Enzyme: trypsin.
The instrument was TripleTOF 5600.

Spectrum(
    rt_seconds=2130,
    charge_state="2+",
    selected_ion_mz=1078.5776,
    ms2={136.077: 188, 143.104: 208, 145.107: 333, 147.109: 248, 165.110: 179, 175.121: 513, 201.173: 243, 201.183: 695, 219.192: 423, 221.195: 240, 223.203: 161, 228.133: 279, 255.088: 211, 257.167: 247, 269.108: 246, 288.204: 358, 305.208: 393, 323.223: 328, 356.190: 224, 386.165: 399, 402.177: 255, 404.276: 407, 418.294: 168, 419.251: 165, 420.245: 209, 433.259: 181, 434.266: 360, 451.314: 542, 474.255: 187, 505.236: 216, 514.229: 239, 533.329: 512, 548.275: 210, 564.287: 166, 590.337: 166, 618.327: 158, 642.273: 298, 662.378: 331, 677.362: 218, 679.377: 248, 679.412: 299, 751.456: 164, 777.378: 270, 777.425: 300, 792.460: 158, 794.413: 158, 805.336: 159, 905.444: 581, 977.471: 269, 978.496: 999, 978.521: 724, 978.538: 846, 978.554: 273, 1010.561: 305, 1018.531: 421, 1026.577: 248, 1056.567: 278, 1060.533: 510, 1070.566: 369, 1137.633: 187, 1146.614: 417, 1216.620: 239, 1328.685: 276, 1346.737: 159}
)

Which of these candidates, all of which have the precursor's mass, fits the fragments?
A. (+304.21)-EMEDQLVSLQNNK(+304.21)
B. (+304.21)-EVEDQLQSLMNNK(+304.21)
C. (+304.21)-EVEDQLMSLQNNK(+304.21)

It's B: (+304.21)-EVEDQLQSLMNNK(+304.21). Matched ions (b and y): 2 for A, 10 for B and 7 for C.

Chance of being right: 0.99
Peak identities:
* 434.266 = b1
* 451.314 = y1
* 533.329 = b2
* 662.378 = b3
* 679.412 = y3
* 777.378 = b4
* 905.444 = b5
* 1010.561 = y6
* 1018.531 = b6
* 1146.614 = b7
* 1216.620 = b8-NH3
* 1328.685 = b9-H2O
* 1346.737 = b9